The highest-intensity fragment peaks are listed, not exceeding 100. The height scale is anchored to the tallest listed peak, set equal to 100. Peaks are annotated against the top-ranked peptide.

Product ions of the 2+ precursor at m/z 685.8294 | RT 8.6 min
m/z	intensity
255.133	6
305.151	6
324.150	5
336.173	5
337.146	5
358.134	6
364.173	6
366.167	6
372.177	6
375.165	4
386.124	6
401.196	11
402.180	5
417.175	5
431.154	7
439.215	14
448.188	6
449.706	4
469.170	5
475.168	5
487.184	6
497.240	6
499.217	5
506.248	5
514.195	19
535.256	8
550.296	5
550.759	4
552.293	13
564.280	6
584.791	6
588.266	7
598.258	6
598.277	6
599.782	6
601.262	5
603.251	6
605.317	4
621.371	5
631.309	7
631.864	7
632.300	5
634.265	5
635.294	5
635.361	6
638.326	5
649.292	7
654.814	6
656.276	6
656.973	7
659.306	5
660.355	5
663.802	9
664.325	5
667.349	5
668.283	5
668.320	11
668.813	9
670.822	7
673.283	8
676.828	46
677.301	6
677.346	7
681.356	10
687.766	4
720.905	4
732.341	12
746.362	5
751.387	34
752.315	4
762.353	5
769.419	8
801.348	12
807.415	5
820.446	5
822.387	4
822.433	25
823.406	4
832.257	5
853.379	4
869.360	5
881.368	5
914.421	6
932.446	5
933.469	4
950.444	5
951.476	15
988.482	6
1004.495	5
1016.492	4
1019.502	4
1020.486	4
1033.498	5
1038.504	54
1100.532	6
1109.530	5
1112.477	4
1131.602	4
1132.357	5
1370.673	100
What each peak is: 402.180 -> b3-H2O; 439.215 -> y3; 552.293 -> y4; 673.283 -> b6-H2O; 676.828 -> p-H2O 2+; 751.387 -> y6; 801.348 -> b7-H2O; 822.433 -> y7; 914.421 -> b8-H2O; 932.446 -> b8; 933.469 -> y8-H2O; 951.476 -> y8; 1020.486 -> y9-H2O; 1038.504 -> y9
Leading candidate: (+57.02)-QFSEAAQLYEK
Confidence: likely, 70%
Close rivals: something unlisted (long shot, 30%)
Measured neutral mass: 1369.644 Da

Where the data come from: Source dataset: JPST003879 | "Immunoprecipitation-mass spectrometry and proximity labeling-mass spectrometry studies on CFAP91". Derived from Mus musculus. The sample: method: nanoLC-MS/MS, timsTOF Pro. Digested with trypsin.